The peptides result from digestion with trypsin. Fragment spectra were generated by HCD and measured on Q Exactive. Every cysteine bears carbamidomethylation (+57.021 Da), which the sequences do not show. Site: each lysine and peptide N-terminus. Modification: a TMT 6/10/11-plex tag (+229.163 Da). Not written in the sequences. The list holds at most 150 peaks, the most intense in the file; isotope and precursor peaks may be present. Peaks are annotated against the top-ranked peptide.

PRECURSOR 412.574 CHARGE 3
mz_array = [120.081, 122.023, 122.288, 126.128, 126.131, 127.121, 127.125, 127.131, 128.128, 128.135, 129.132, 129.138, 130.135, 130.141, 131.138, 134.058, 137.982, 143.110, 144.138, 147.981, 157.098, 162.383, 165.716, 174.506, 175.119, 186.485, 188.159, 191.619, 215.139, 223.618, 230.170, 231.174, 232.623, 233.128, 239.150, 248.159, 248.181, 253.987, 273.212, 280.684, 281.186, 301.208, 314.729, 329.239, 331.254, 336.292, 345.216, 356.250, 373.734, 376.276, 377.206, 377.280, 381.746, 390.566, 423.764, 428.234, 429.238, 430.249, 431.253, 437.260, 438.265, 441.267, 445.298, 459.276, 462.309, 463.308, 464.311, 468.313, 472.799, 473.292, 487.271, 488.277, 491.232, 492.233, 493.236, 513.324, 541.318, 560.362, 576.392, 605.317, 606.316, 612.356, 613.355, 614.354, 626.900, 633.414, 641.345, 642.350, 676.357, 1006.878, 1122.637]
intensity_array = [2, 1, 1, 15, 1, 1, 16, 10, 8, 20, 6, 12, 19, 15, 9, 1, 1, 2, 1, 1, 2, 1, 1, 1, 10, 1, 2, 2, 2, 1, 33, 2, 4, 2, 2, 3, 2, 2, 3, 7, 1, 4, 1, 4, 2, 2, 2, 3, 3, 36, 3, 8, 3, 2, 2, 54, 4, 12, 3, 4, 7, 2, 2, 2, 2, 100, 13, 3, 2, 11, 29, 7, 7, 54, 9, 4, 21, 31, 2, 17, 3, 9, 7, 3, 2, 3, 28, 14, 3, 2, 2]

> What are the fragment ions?
126.128 → tag reporter
126.131 → tag reporter
127.121 → tag reporter
127.125 → tag reporter
127.131 → tag reporter
128.128 → tag reporter
128.135 → tag reporter
129.132 → tag reporter
129.138 → tag reporter
130.135 → tag reporter
130.141 → tag reporter
131.138 → tag reporter
230.170 → intact tag
231.174 → intact tag+i
280.684 → y3^2
281.186 → y3^2+i
376.276 → y1
377.206 → b1
377.280 → y1+i
428.234 → b2-CH4SO
429.238 → b2-CH4SO+i
445.298 → y2-H2O
463.308 → y2
464.311 → y2+i
492.233 → b2
493.236 → b2+i
541.318 → b3-CH4SO
560.362 → y3
605.317 → b3
606.316 → b3+i
612.356 → b4-CH4SO
613.355 → b4-CH4SO+i
614.354 → b4-CH4SO+2i
676.357 → b4

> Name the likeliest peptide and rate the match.
M[+15.9949]DLAPSK - near certain, 99%

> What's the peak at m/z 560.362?
Ion y3 is the peak at m/z 560.362: the last 3 residues (PSK), charge 1+.